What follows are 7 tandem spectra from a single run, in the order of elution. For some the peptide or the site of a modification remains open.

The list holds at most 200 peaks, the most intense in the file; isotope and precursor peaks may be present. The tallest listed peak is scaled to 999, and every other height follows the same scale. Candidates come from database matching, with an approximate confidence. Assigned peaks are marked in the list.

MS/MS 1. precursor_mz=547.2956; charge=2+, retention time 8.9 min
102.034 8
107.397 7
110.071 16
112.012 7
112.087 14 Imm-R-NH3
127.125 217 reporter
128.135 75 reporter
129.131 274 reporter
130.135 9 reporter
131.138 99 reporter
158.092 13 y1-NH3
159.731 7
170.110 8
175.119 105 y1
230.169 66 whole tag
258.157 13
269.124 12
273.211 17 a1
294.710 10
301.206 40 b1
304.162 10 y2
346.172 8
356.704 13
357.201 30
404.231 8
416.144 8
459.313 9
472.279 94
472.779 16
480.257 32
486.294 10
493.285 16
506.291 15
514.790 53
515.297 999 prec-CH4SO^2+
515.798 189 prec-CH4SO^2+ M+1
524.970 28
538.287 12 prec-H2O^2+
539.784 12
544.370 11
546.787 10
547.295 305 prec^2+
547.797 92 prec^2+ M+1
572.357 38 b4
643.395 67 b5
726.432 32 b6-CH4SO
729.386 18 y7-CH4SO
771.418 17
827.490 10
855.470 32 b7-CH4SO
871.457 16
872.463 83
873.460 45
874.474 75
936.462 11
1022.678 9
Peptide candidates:
* (tmt)-ALGTAM(ox)ER [0.85]
Precursor mass error: -3.1 ppm

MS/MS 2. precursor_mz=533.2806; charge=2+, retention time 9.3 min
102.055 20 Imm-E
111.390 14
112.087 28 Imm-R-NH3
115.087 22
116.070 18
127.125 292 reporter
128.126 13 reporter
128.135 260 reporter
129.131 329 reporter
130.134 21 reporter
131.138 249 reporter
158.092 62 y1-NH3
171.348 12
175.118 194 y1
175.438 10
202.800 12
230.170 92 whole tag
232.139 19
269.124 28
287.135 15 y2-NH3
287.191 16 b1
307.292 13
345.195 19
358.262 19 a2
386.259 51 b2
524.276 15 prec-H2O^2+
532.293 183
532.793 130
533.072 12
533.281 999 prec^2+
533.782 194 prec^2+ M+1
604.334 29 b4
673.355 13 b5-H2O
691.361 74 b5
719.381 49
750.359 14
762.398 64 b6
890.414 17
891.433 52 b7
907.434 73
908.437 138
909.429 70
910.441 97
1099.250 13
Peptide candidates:
* (tmt)-GVMSSAER [0.90]
Precursor mass error: -2.0 ppm

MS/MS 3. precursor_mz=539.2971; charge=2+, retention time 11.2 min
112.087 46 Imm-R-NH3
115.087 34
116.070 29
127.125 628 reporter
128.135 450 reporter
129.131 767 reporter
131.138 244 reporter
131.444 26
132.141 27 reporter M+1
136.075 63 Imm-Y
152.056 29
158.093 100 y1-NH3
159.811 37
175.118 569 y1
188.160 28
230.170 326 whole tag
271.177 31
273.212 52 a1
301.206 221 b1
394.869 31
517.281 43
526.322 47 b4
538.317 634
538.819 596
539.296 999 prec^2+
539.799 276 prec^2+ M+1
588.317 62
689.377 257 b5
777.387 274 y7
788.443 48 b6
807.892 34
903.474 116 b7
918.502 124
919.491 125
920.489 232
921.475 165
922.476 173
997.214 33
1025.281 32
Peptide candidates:
* (tmt)-APAGYVDR [0.75]

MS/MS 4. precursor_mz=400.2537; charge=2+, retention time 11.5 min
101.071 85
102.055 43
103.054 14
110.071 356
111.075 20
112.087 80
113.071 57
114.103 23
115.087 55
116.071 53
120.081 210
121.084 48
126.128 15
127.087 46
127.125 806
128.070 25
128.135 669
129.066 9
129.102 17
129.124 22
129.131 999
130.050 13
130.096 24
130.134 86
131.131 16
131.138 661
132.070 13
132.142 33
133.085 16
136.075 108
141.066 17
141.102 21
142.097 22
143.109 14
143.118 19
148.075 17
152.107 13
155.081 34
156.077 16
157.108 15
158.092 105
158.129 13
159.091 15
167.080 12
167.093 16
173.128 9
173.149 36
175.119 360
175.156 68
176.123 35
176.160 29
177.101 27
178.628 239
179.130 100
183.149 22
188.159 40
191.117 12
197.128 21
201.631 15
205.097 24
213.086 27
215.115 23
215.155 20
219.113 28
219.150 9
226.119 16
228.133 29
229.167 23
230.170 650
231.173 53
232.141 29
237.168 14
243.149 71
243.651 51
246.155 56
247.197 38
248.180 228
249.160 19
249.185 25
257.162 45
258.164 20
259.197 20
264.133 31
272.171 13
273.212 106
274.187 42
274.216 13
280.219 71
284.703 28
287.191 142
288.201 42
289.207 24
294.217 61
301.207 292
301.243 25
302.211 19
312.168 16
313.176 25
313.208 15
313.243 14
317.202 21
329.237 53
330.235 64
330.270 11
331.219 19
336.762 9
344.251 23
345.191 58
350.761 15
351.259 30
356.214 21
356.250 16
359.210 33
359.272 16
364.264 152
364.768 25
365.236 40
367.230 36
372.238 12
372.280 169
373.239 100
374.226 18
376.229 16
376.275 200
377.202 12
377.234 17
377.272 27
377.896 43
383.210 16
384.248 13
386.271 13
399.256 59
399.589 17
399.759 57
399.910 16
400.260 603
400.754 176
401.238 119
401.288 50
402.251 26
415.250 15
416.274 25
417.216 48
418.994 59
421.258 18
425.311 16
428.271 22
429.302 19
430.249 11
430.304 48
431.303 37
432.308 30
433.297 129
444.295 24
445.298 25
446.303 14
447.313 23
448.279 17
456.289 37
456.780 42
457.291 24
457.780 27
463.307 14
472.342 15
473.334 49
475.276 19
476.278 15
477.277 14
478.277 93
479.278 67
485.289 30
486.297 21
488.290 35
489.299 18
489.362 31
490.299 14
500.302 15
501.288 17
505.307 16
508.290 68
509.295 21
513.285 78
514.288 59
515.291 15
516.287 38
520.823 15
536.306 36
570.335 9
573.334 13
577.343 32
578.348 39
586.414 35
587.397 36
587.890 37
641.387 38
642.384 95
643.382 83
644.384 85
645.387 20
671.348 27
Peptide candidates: unknown

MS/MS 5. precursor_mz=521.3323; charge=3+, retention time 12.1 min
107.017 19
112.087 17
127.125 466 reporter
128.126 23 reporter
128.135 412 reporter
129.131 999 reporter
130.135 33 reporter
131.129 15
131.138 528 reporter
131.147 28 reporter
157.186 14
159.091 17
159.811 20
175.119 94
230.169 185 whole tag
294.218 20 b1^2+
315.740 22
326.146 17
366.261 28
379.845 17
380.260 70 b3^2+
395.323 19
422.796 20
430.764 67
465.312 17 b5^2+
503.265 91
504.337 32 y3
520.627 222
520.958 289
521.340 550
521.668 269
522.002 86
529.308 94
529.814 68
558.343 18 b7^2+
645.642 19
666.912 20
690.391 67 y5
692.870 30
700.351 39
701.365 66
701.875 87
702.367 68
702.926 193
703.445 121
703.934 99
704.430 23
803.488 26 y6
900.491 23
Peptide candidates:
* (tmt)-K(tmt)ATLGEGAK(tmt) [0.85]
Precursor mass error: -3.6 ppm

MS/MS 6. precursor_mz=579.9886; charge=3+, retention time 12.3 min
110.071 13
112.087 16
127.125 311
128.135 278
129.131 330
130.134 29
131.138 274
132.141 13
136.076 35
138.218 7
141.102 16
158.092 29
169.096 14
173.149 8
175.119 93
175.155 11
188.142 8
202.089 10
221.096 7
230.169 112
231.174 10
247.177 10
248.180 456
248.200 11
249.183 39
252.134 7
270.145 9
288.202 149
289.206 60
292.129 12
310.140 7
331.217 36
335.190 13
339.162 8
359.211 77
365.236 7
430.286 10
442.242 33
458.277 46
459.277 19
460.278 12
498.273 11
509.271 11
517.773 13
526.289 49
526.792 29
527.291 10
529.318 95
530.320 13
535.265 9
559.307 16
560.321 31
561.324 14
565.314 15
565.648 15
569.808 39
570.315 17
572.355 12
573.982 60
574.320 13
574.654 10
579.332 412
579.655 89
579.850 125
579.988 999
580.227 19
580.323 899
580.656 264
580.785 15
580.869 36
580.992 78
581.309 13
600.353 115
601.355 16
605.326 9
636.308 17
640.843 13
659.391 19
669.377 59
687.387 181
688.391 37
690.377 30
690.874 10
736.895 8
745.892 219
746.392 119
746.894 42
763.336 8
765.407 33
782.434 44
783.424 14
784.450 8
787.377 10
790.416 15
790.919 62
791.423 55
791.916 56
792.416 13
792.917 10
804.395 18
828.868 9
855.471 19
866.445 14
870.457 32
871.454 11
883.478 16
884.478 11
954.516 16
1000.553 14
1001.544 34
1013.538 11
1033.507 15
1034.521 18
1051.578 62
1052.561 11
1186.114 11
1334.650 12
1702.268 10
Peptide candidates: no reliable match

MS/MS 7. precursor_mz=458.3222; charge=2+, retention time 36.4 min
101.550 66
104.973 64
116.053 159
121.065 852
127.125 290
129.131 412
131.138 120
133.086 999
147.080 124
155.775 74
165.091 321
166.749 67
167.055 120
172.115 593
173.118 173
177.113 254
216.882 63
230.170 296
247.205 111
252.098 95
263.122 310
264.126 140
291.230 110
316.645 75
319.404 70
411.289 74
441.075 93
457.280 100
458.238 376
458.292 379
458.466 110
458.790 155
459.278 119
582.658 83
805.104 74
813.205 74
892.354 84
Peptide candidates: unassigned

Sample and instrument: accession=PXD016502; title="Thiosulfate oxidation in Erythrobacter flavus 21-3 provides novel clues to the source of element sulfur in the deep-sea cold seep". Biological source: Qipengyuania flava. Sample conditions: strain: 21-3; genome: CP032228; material: cells; genotype: wild type; medium: 2216E marine broth in artificial seawater. Protease for the digest: trypsin. Fragmentation by HCD; spectra measured on Q Exactive Plus.